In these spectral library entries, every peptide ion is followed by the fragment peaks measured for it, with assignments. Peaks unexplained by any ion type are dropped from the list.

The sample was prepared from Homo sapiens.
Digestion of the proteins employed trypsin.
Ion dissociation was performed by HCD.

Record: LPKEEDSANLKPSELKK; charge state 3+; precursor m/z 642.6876
    129.102 97 <y1-H2O>
    130.086 19 <y1-NH3>
    147.112 26 <y1>
    183.149 17 <a2>
    211.144 16 <b2>
    275.208 5 <y2>
    314.132 18 <internal PSE>
    388.289 7 <y3>
    415.261 6 <y7++>
    427.218 20 <internal PSEL>
    555.312 22 <internal PSELK>
    572.640 21 <y15+++>
    572.976 24 <y15+++ isotope>
    604.995 90 <y16+++>
    607.856 14 <y11++>
    665.371 7 <y12++>
    683.407 7 <y6-H2O>
    701.416 100 <y6>
    712.357 6 <b6>
    729.892 14 <y13++>
    785.908 16 <y14-NH3++>
    794.410 37 <y14++>
    826.421 5 <b15++>
    829.506 17 <y7>
    858.459 27 <y15++>
    858.963 34 <y15++ isotope>
    870.404 5 <b8>
    890.476 8 <b16++>
    890.982 15 <b16++ isotope>
    906.990 22 <y16++>
    984.461 29 <b9>
    1097.541 17 <b10>
Confidence: firm